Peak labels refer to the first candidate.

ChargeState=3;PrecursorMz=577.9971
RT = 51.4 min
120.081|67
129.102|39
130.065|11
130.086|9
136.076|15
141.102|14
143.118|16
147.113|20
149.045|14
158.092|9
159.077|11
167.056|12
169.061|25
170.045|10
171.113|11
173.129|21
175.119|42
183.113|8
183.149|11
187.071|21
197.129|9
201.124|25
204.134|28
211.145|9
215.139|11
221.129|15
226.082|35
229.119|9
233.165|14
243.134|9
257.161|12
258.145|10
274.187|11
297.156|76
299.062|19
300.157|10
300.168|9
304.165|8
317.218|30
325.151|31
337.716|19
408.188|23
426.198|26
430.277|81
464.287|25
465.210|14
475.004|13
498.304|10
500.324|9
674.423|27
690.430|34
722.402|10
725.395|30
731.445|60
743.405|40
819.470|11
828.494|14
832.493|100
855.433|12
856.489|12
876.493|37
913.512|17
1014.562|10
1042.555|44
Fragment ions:
mz,ion
175.119,y(1)+ +R
274.187,y(2)+ +V
430.277,y(4)+ +GV
690.430,y(6)+ +LF
819.470,y(7)+ +E
876.493,y(8)+ +G
498.304,b(4)+
743.405,b(7)+ +TGS
856.489,b(8)+ +L
913.512,b(9)+ +G
1042.555,b(10)+ +E
158.092,y(1)-NH3+
257.161,y(2)-NH3+
725.395,b(7)-H2O+
828.494,a(8)+
1014.562,a(10)+
258.145,internal-GSL
300.157,internal-LGE
304.165,internal-FGV
120.081,Imm-F
Likeliest peptide: LRLDTGSLGELFGVVR, very strong
Modified residues: none
Monoisotopic mass: 1730.9679 Da
Error: +0.9 ppm
Matched intensity: 35%
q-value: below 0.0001
From protein: Biopolymer transport protein TolR (tolR3, B6ESG9)
Protein positions: 93-108
Order taken from the database: L1-D4, T5-S7, L11-F12, G13-V14

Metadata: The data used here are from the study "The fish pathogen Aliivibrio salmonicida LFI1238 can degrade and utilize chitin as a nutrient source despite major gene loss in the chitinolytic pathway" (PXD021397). Sample organism: Aliivibrio salmonicida LFI1238. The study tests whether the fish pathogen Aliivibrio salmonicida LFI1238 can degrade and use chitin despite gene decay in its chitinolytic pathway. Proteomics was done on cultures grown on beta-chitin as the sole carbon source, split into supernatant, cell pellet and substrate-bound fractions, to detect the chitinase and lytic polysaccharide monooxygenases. Recorded for this sample: strain: LFI1238; medium: minimal medium with 1% beta-chitin as sole carbon source; time: mid-exponential phase. Protein cleavage by trypsin. Run on Q Exactive, fragmented with HCD.